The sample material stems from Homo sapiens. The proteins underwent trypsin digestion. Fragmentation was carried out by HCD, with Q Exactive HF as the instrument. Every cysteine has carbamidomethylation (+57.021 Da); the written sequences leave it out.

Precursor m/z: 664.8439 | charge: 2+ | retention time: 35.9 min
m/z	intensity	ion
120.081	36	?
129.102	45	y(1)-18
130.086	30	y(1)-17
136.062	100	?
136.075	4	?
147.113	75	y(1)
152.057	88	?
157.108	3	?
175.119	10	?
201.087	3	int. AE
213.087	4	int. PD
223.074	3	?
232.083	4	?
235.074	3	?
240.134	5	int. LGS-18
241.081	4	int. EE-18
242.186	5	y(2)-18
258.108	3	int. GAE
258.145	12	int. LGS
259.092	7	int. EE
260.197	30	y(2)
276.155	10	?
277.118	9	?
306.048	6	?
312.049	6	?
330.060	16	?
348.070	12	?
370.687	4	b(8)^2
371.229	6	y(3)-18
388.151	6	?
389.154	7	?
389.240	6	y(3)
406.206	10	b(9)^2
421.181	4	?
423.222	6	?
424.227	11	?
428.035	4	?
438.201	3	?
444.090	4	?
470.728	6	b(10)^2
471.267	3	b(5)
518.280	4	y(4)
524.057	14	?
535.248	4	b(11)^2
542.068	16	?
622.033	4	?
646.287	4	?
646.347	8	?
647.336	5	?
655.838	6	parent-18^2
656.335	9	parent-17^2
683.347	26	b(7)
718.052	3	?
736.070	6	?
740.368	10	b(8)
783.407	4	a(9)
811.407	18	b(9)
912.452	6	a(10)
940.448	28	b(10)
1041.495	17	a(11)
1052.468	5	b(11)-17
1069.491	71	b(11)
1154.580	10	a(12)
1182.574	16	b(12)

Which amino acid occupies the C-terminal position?
The residue is lysine (K).

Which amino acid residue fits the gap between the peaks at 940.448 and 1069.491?
With a residue mass of 129.043, glutamate (E) matches the gap of 129.043.

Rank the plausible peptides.
1. RLGSGPDGAEEIK (firm, 99%)

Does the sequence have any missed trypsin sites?
1 (after R1).

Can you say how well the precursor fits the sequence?
The calculated m/z comes out at 664.8439, for an error of 0.0 ppm.

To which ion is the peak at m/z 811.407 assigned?
mz=811.407; ion=b(9); description=the first 9 residues (RLGSGPDGA), charge 1+